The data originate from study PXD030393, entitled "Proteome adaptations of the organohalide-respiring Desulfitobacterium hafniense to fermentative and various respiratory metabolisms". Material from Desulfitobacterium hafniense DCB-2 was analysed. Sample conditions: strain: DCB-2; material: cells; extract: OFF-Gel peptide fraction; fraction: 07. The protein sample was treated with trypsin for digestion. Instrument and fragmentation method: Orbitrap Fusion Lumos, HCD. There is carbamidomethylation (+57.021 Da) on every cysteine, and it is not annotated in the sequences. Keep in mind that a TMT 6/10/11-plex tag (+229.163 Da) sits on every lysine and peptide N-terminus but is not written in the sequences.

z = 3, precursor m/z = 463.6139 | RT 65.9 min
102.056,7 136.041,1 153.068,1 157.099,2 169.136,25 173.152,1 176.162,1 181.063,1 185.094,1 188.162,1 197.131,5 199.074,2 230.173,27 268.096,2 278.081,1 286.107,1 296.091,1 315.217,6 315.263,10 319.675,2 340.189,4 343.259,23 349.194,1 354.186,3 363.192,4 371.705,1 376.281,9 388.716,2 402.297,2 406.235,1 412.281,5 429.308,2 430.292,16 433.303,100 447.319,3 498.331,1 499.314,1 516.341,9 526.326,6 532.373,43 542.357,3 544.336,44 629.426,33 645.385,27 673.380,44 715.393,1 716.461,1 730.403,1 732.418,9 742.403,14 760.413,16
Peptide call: ISNESPVGK, 99%
PTMs: only the fixed ones | Elemental formula: C55[13C]8H107N13[15N]2O19 | Calculated mass: 1387.8077 Da | Backbone bonds with an ion: 8 of 8 | Protein: Transcription elongation factor GreA (greA, B8FZE7) | Position in protein: 120-128 | Observed mass: 1387.820 Da
Peak assignments: 102.056: imm. E, 157.099: int(VG), 169.136: int(PV-CO), 185.094: int(SP), 197.131: int(PV), 230.173: tag ion, 315.217: y4++, 315.263: a1+, 343.259: b1+, 376.281: y1+, 402.297: a2+, 412.281: b2-H2O+, 430.292: b2+, 433.303: y2+, 516.341: a3+, 526.326: b3-H2O+, 532.373: y3+, 544.336: b3+, 629.426: y4+, 645.385: a4+, 673.380: b4+, 716.461: y5+, 732.418: a5+, 742.403: b5-H2O+, 760.413: b5+